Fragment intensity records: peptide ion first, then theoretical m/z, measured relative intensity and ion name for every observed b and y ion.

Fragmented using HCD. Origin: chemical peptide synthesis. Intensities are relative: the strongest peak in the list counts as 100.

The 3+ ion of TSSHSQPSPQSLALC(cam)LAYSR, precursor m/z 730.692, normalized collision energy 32
175.119	17	y1
262.151	14	y2
363.164	5	b7 2+
406.680	4	b8 2+
413.178	5	b4
425.214	35	y3
455.207	5	b9 2+
496.251	48	y4
500.210	5	b5
519.236	6	b10 2+
562.752	22	b11 2+
609.336	45	y5
619.294	4	b12 2+
628.269	50	b6
641.335	4	y11 2+
654.813	16	b13 2+
689.861	13	y12 2+
769.366	97	y6
812.353	56	b8
882.450	88	y7
953.487	100	y8
1037.465	4	b10
1066.571	17	y9
1153.603	38	y10
1378.715	13	y12

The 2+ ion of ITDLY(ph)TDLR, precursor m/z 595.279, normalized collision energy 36
175.119	24	y1
215.139	14	b2
288.203	100	y2
330.166	14	b3
403.230	10	y3
430.699	8	y6 2+
504.278	18	y4
747.307	42	y5
860.391	40	y6
975.418	58	y7
1076.466	36	y8

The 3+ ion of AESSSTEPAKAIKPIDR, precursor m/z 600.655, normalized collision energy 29
201.087	35	b2
288.119	6	b3
314.692	1	y5 2+
470.801	1	y8 2+
500.283	1	y4
554.846	39	y10 2+
619.367	9	y11 2+
628.378	19	y5
669.891	19	y12 2+
713.407	32	y13 2+
756.923	28	y14 2+
800.439	100	y15 2+
864.960	2	y16 2+
940.594	2	y8
1011.631	2	y9
1108.684	15	y10

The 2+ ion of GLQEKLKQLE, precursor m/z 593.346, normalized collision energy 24
148.060	11	y1
171.113	18	b2
261.145	35	y2
299.171	19	b3
389.203	15	y3
428.214	14	b4
463.277	25	b8 2+
508.293	51	y8 2+
517.298	21	y4
519.819	100	b9 2+
556.309	7	b5
564.835	8	y9 2+
630.382	20	y5
669.393	24	b6
758.477	19	y6
797.488	27	b7
887.520	35	y7
925.547	33	b8
1015.578	18	y8
1038.631	4	b9

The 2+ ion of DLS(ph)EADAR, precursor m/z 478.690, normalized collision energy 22
175.119	3	y1
229.118	47	b2
246.156	45	y2
361.183	17	y3
364.634	2	y6 2+
396.117	9	b3
432.220	38	y4
525.159	3	b4
561.263	24	y5
596.196	2	b5
711.223	3	b6
728.261	100	y6

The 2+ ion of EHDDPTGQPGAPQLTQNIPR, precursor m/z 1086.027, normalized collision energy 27
267.109	8	b2
272.172	17	y2
382.136	5	b3
385.256	3	y3
497.163	18	b4
499.299	3	y4
627.357	4	y5
646.359	3	y12 2+
695.263	3	b6
728.405	6	y6
752.285	5	b7
837.950	12	y16 2+
841.489	4	y7
880.343	56	b8
895.463	2	y17 2+
977.396	2	b9
1021.506	6	y19 2+
1034.417	3	b10
1066.600	46	y9
1105.454	21	b11
1137.637	5	y10
1194.659	4	y11
1291.712	100	y12
1419.770	4	y13
1443.650	2	b14
1476.792	8	y14
1577.839	2	y15
1674.892	18	y16
1789.919	2	y17
1899.883	3	b18
1904.946	2	y18

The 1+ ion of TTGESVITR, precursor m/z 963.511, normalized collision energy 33
175.119	77	y1
276.167	19	y2
389.167	12	b4
389.251	16	y3
476.199	18	b5
575.267	38	b6
575.351	100	y5
688.351	26	b7

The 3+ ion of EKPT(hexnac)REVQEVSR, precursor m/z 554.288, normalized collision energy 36
175.119	16	y1
262.151	5	y2
361.219	13	y3
490.262	4	y4
501.770	4	y8 2+
618.321	5	y5
702.360	100	y10 2+
717.389	8	y6
846.432	6	y7

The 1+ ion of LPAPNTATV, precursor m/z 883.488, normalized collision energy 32
211.144	20	b2
219.134	7	y2
282.181	12	b3
379.234	5	b4
391.219	3	y4
493.277	13	b5
505.262	2	y5
594.325	9	b6
602.314	100	y6
665.362	15	b7
673.352	11	y7
766.409	7	b8
770.404	21	y8

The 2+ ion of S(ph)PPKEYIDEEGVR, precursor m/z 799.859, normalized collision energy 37
175.119	23	y1
331.209	31	y3
460.251	20	y4
589.294	60	y5
619.307	5	y10 2+
667.833	9	y11 2+
704.321	34	y6
716.359	28	y12 2+
817.405	36	y7
980.468	80	y8
1109.511	100	y9
1237.606	53	y10
1334.659	47	y11

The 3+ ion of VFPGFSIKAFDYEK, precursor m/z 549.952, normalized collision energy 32
147.113	22	y1
247.144	25	b2
276.155	9	y2
439.219	21	y3
450.727	3	y7 2+
474.271	8	b9 2+
507.269	1	y8 2+
550.785	7	y9 2+
554.246	9	y4
624.319	11	y10 2+
652.830	27	y11 2+
701.356	100	y12 2+
772.351	25	y6
774.890	4	y13 2+
900.446	19	y7
1013.530	5	y8
1100.562	9	y9
1247.631	2	y10
1304.652	5	y11

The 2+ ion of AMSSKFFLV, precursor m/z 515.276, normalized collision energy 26
118.086	36	y1
203.085	33	b2
231.170	14	y2
290.117	5	b3
653.402	6	y5
740.434	9	y6
799.381	35	b7
827.466	100	y7
912.465	28	b8